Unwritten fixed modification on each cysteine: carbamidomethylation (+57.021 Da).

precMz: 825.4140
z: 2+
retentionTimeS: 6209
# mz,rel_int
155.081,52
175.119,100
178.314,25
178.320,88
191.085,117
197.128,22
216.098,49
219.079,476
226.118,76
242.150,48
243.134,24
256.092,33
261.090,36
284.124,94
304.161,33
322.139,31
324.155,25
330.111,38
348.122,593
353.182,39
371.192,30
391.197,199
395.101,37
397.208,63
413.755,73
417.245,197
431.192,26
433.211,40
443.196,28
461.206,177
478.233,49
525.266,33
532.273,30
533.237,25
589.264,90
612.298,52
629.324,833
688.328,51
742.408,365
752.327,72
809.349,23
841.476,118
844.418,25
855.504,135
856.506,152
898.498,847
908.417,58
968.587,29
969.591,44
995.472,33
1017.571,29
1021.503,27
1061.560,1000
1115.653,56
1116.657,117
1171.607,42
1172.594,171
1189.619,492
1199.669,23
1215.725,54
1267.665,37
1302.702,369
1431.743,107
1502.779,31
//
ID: M(ox)AELQYGVIPDLER
Chance of being right: 99%
Alternative assignments: -
Mods: oxidation on M1 | Formula: C72H116N18O24S | Precursor mass error: +0.2 ppm | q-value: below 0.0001 | Observed mass: 1648.813 Da | Residues the ladder does not order: none
Peak assignments: b2-CH4SO (155.081), y1 (175.119), a2 (191.085), b2 (219.079), internal-LQ (242.150), internal-EL (243.134), b3-CH4SO (284.124), y2 (304.161), b3-H2O (330.111), b3 (348.122), internal-ELQ-H2O (353.182), internal-ELQ (371.192), b4-CH4SO (397.208), y3 (417.245), a4 (433.211), b4-H2O (443.196), b4 (461.206), b5-CH4SO (525.266), y4 (532.273), b5 (589.264), y5-NH3 (612.298), y5 (629.324), b6-CH4SO (688.328), y6 (742.408), b6 (752.327), b7 (809.349), y7 (841.476), b8-CH4SO (844.418), y8 (898.498), b8 (908.417), b9 (1021.503), y9 (1061.560), y10-H2O (1171.607), y10-NH3 (1172.594), y10 (1189.619), y11 (1302.702), y12 (1431.743), y13 (1502.779)

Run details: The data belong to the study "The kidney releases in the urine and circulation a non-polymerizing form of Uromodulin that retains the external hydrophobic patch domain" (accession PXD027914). Digest: trypsin. Fragmentation was done with HCD.